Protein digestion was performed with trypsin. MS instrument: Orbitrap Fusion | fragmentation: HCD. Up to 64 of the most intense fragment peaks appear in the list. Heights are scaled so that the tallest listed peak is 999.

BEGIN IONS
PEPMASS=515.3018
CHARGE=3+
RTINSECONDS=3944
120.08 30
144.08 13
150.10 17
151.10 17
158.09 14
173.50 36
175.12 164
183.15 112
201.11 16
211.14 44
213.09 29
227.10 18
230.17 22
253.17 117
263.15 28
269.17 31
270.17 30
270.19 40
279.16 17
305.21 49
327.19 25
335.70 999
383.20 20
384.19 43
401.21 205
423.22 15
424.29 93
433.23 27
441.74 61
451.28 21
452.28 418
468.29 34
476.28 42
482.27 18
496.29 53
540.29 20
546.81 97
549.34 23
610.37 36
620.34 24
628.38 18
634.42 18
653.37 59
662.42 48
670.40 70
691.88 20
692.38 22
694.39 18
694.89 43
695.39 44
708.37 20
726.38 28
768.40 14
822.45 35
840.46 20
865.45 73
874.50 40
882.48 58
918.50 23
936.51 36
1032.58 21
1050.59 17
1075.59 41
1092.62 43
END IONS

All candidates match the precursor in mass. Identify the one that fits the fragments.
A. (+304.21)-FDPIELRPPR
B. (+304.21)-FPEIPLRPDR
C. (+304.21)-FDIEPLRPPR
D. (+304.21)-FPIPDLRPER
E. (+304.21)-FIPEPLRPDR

D.

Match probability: 0.99
Assigned peaks: 175.12 [y1 +R] | 401.21 [y3 +PE] | 201.11 [y3²⁺] | 279.16 [y4²⁺ +R] | 670.40 [y5 +L] | 335.70 [y5²⁺] | 882.48 [y7 +PD] | 441.74 [y7²⁺] | 1092.62 [y9 +PI] | 546.81 [y9²⁺] | 452.28 [b1 +(+304.21)-F] | 549.34 [b2 +P] | 662.42 [b3 +I] | 874.50 [b5 +PD] | 158.09 [y1-NH3] | 383.20 [y3-H2O] | 384.19 [y3-NH3] | 540.29 [y4-NH3] | 653.37 [y5-NH3] | 327.19 [y5-NH3²⁺] | 768.40 [y6-NH3] | 865.45 [y7-NH3] | 433.23 [y7-NH3²⁺] | 1075.59 [y9-NH3] | 424.29 [a1] | 634.42 [a3] | 183.15 [internal PI-CO] | 211.14 [internal PI] | 213.09 [internal PD] | 227.10 [internal PE] | 270.19 [internal LR] | 423.22 [internal PIPD] | 482.27 [internal PDLR] | 496.29 [internal LRPE] | 708.37 [internal PDLRPE] | 120.08 [Imm-F] | 305.21 [tag ion]